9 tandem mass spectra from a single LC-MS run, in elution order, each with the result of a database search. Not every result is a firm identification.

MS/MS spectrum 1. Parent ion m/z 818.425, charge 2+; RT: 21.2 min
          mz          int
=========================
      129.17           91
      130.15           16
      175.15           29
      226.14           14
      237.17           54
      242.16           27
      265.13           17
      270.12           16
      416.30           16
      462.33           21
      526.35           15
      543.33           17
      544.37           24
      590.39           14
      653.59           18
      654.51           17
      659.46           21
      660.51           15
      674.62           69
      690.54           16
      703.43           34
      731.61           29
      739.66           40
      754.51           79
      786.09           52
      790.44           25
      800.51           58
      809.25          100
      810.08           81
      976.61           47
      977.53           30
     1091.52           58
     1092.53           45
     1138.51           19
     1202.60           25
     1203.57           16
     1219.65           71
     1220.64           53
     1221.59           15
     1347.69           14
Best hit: SSLKQDGTDLQSSLR at M+1
Certainty: 99%
Peak annotations: 175.15 (b2 or y1) | 270.12 (b3-H2O) | 416.30 (b4) | 462.33 (y4) | 526.35 (b5-H2O) | 544.37 (b5) | 590.39 (y5) | 659.46 (b6) | 674.62 (y12^2+ or b13^2+) | 703.43 (y6) | 809.25 (parent-H2O^2+) | 976.61 (y9) | 977.53 (y9 isotope) | 1091.52 (y10) | 1092.53 (y10 isotope) | 1202.60 (y11-NH3) | 1203.57 (y11-NH3 isotope) | 1219.65 (y11) | 1220.64 (y11 isotope) | 1347.69 (b13 or y12)

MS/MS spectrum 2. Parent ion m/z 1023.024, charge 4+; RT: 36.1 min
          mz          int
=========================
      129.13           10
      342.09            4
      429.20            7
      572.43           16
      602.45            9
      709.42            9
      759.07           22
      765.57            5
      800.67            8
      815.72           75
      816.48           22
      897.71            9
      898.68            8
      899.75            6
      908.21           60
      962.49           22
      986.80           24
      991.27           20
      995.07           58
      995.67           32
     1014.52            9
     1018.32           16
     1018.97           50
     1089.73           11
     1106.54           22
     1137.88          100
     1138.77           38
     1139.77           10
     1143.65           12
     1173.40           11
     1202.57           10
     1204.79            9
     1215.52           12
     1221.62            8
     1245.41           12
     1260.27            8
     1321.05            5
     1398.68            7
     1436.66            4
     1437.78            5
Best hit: KDVNDTASFKPPEVASKPPGASLAGPKPVPQSQFSEHDK at M+1
Certainty: 80%
Peak annotations: 129.13 (y1-H2O) | 429.20 (a4) | 572.43 (b5) | 602.45 (b11^2+) | 759.07 (y22^3+) | 800.67 (b15^2+) | 897.71 (b27^3+) | 908.21 (b17^2+) | 995.07 (y29^3+) | 995.67 (b30^3+) | 1018.32 (parent-H2O^4+) | 1106.54 (b10) | 1137.88 (y22^2+) | 1173.40 (y34^3+) | 1202.57 (y10) | 1204.79 (b24^2+) | 1245.41 (y24^2+) | 1398.68 (y12)

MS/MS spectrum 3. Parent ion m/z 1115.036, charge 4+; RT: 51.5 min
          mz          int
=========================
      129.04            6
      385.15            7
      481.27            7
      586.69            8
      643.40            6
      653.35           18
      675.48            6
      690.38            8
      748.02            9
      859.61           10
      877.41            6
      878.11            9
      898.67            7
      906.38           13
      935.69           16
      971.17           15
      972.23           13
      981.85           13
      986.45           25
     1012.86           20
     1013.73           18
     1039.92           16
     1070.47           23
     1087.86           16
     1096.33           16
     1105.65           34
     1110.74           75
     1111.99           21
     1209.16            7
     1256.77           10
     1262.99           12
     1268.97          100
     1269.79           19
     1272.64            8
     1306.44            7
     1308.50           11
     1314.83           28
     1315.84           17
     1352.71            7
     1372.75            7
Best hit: VSDTIHPNNYLIRTEPEQGTLYSPEQ[Deamidated]TSLHESEGSLGNSR
Certainty: 40%
Alternatives: VSDTIHPNNYLIRTEPEQGTLYSPEQTSLHESEGSLGNSR at M+1 (prob. 25%); VSDTIHPNNYLIRTEPEQ[Deamidated]GTLYSPEQTSLHESEGSLGNSR (prob. 15%)
Peak annotations for the leading candidate: 385.15 (b4-H2O) | 586.69 (y11^2+) | 643.40 (y12^2+) | 653.35 (b6) | 690.38 (y7) | 906.38 (y9) | 1039.92 (y19^2+) | 1096.33 (y20^2+ or b29^3+) | 1110.74 (parent-H2O^4+) | 1256.77 (b33^3+) | 1268.97 (y34^3+) | 1314.83 (y35^3+) | 1372.75 (y13)

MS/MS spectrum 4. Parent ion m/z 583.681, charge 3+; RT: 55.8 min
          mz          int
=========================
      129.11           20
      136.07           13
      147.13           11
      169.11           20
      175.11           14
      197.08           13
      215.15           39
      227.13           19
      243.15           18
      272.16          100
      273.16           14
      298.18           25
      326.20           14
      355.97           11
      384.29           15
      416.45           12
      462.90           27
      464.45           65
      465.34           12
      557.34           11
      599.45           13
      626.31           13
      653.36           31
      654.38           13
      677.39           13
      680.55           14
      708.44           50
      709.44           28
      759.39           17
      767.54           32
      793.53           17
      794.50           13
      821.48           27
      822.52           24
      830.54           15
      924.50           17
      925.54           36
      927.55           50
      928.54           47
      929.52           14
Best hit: LRMPPLIPAEVDKIR at M+1
Certainty: 99%
Peak annotations: 175.11 (y1) | 298.18 (b5^2+) | 384.29 (b3-NH3) | 464.45 (y8^2+) | 626.31 (y11^2+) | 708.44 (b6) | 709.44 (b6 isotope) | 759.39 (y6) | 821.48 (b7) | 830.54 (y7) | 927.55 (y8)

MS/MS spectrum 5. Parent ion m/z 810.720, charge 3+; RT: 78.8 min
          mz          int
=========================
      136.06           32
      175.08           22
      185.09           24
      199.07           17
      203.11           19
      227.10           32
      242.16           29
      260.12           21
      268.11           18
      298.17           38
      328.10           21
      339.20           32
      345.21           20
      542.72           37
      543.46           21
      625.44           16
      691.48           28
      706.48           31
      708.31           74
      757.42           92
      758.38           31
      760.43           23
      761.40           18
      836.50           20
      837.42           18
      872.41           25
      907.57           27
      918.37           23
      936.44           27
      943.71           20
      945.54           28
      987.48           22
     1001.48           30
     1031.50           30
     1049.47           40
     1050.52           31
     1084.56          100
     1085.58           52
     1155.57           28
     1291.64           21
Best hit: SRSELC[Dioxidation]LDLPEAPDDPAALETR
Certainty: 80%
Peak annotations: 175.08 (y1) | 203.11 (y3^2+) | 227.10 (b2-NH3) | 260.12 (y4^2+) | 542.72 (y10^2+) | 691.48 (y13^2+) | 708.31 (b6) | 757.42 (y7) | 758.38 (y7 isotope) | 872.41 (y8) | 918.37 (b8-H2O) | 936.44 (b8) | 987.48 (y9) | 1031.50 (b9-H2O) | 1049.47 (b9) | 1084.56 (y10) | 1085.58 (y10 isotope) | 1155.57 (y11)

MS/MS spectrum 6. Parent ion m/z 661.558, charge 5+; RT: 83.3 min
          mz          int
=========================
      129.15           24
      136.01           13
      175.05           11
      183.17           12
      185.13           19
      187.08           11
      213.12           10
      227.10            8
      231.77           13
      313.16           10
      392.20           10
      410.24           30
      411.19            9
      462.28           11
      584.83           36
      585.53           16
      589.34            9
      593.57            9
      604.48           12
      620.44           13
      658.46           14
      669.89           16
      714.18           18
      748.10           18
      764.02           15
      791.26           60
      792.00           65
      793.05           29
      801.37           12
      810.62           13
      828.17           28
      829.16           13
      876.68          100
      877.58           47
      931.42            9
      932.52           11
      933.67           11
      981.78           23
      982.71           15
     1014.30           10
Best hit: VLGSVEFSLPPSQPLPAGTSPIHTSLLDMRR at M+1
Certainty: 90%
Peak annotations: 175.05 (y1) | 185.13 (a2) | 213.12 (b2) | 231.77 (y3^2+) | 313.16 (y2-H2O) | 410.24 (b8^2+) | 462.28 (y3) | 584.83 (y16^3+) | 669.89 (y11^2+) | 764.02 (y13^2+) | 791.26 (y22^3+) | 801.37 (b8-H2O) | 828.17 (y15^2+) | 876.68 (y16^2+) | 932.52 (b9) | 981.78 (y18^2+)

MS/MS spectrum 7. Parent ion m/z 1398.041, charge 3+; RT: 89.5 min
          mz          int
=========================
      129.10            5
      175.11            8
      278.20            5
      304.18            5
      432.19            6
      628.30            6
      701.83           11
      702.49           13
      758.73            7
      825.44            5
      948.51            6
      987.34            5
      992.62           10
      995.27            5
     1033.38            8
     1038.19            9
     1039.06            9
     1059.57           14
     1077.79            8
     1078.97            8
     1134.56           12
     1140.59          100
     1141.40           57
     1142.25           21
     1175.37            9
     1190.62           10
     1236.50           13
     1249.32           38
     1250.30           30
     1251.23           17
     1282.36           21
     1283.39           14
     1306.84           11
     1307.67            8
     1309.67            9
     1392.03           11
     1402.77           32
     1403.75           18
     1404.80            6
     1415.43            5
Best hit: VSFSSSGLNSLEGEINKGPNVSGLQCAIPDLENQKLNFGK at M+1
Certainty: 50%
Peak annotations: 129.10 (y1-H2O) | 701.83 (y12^2+) | 758.73 (y13^2+) | 1038.19 (y19^2+ or y29^3+) | 1077.79 (y9) | 1078.97 (y20-H2O^2+ or y20-NH3^2+) | 1190.62 (y10) | 1392.03 (parent-H2O^3+) | 1402.77 (y12) | 1403.75 (y12 isotope)

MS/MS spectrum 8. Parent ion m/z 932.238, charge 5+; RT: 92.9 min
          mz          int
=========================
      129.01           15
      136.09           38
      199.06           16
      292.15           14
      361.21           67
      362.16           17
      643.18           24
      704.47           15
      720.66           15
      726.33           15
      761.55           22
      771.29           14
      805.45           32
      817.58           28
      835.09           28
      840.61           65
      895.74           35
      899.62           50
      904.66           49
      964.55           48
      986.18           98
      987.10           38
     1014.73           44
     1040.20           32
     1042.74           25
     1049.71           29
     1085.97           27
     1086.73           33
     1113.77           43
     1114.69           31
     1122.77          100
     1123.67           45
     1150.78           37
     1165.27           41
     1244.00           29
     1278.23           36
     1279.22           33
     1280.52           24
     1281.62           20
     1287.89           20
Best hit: SPILLHPHWDQDTEQETSELESLYQASLQASSHTAYSDWR at M+1
Certainty: 70%
Alternatives: SPILLHPHWDQ[Deamidated]DTEQETSELESLYQASLQASSHTAYSDWR (prob. 10%); SPILLHPHWDQDTEQ[Deamidated]ETSELESLYQASLQASSHTAYSDWR (prob. 5%)
Peak annotations for the leading candidate: 136.09 (immonium Y) | 361.21 (y2) | 362.16 (y2 isotope) | 720.66 (b12^2+) | 726.33 (y5) | 761.55 (y13^2+ or y20-H2O^3+) | 771.29 (b13^2+) | 840.61 (y15^2+) | 895.74 (b8) | 899.62 (b15^2+) | 904.66 (y16^2+) | 986.18 (y17^2+) | 1014.73 (b17^2+) | 1042.74 (y18^2+) | 1122.77 (y9) | 1123.67 (y9 isotope) | 1150.78 (y20^2+) | 1244.00 (b21^2+) | 1278.23 (b22-H2O^2+) | 1280.52 (y11) | 1281.62 (y11 isotope)

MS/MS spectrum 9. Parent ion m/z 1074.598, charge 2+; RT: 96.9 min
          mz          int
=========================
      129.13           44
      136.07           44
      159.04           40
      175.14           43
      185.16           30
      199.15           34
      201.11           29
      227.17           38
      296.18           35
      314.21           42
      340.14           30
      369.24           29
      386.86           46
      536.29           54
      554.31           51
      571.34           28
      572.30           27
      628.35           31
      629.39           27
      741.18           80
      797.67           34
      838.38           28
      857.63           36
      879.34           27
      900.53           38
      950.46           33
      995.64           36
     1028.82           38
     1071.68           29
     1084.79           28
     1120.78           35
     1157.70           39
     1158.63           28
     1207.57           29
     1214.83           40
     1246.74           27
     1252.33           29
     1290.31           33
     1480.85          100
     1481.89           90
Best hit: TFSFAIPLIEKLQGGLQER at M+1
Certainty: 90%
Peak annotations: 175.14 (y1) | 536.29 (b5-H2O) | 554.31 (b5) | 741.18 (y13^2+) | 797.67 (y14^2+) | 900.53 (y8) | 950.46 (y17^2+) | 1028.82 (y9) | 1157.70 (y10) | 1158.63 (y10 isotope) | 1480.85 (y13) | 1481.89 (y13 isotope)

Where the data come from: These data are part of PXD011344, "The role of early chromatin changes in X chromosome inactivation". Sample organism: Mus musculus. Recorded for this sample: strain: TX1072 female embryonic stem cell line or derived clone; material: embryonic stem cell nuclear extract; extract: anti-FLAG immunoprecipitation, on-bead digest. Proteolysis: trypsin. Measured on Orbitrap Fusion (HCD). MS2 resolution: low (0.5 m/z tolerance).